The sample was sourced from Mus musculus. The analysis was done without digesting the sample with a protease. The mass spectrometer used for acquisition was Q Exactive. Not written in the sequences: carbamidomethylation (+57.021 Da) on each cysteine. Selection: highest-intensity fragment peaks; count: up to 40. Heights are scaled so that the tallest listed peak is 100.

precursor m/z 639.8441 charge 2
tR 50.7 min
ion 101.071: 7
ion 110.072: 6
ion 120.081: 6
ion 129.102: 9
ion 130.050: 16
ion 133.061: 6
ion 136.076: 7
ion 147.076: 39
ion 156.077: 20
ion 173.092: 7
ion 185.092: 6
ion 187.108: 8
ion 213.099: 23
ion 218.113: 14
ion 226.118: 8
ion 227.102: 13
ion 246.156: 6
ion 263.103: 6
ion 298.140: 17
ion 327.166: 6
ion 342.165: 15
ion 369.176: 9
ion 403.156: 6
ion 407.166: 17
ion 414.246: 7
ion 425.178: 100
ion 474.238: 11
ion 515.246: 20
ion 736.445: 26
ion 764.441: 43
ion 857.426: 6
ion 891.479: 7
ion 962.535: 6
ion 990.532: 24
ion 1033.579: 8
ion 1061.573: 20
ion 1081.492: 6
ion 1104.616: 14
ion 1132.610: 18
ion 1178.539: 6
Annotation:
- y1, 147.076
- y2, 218.113
- y5, 515.246
- b4, 414.246
- b8, 764.441
- b10, 990.532
- b11, 1061.573
- b12, 1132.610
- y1-NH3, 130.050
- a8, 736.445
- a10, 962.535
- a11, 1033.579
- a12, 1104.616
- internal PEA, 298.140
- internal PEAA, 369.176
- Q immonium, 101.071
Sequence: VASRPGPVPEAAQ (0.90)
Mods: none
Molecular formula: C55H91N17O18
Calculated monoisotopic mass: 1277.6728 Da
Error: +0.7 ppm
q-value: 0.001
Protein: Myosin-14 (Myh14, Q6URW6)
Protein positions: 13-25
Organism: Mus musculus
Observed mass: 1277.674 Da
Order taken from the database: V1-R4, P5-V8, P9-E10